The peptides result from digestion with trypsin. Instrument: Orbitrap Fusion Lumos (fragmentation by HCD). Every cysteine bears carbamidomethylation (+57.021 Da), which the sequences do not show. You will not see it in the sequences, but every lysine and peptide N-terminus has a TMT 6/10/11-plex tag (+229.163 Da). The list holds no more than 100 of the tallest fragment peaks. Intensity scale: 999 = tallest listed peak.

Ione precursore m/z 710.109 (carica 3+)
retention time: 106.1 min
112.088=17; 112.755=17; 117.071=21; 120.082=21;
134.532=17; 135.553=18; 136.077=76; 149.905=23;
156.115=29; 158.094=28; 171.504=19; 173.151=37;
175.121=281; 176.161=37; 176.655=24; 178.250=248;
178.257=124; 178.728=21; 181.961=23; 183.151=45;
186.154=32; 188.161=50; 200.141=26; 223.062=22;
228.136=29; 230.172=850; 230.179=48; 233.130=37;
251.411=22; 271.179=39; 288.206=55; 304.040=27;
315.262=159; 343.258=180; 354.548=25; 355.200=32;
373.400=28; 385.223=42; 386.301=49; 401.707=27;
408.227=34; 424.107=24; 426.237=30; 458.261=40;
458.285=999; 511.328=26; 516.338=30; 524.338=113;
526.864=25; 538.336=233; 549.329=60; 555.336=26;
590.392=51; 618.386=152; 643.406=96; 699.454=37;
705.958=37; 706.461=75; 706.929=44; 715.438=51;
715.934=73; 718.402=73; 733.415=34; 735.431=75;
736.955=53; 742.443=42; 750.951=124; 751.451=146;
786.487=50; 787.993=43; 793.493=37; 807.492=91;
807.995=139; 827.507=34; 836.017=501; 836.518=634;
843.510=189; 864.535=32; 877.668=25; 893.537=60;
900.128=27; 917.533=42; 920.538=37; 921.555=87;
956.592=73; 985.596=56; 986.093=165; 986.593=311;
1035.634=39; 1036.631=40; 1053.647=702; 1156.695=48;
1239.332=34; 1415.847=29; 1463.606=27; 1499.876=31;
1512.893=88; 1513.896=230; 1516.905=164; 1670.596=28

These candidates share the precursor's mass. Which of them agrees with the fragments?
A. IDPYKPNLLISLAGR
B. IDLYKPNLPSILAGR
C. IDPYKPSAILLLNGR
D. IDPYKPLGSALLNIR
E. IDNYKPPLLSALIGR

Result: D, IDPYKPLGSALLNIR. In terms of matched b and y ions, the counts are 12 for A, 7 for B, 11 for C, 19 for D and 7 for E.

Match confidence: confident, 99%
Assignments: 112.088: imm(R-NH3) | 136.077: imm(Y) | 158.094: y(1)-NH3 | 175.121: y(1) | 200.141: int. LN-CO | 228.136: int. LN | 230.172: intact tag | 271.179: y(2)-NH3 | 288.206: y(2) | 315.262: a(1) | 343.258: b(1) | 355.200: int. PLGS | 385.223: y(3)-NH3 | 426.237: int. PLGSA | 458.285: b(2) | 538.336: b(5)++ | 555.336: b(3) | 618.386: int. PYK | 643.406: b(7)++ | 699.454: y(6) | 705.958: y(11)++ | 715.438: b(9)++ | 715.934: b(9)++ 13C | 718.402: b(4) | 733.415: int. DPYK | 742.443: b(10)-NH3++ | 750.951: b(10)++ | 751.451: b(10)++ 13C | 786.487: y(7) | 807.492: b(11)++ | 807.995: b(11)++ 13C | 827.507: y(13)-NH3++ | 836.017: y(13)++ | 836.518: y(13)++ 13C | 843.510: y(8) | 893.537: y(14)++ | 956.592: y(9) | 1035.634: y(10)-H2O | 1036.631: y(10)-NH3 | 1053.647: y(10)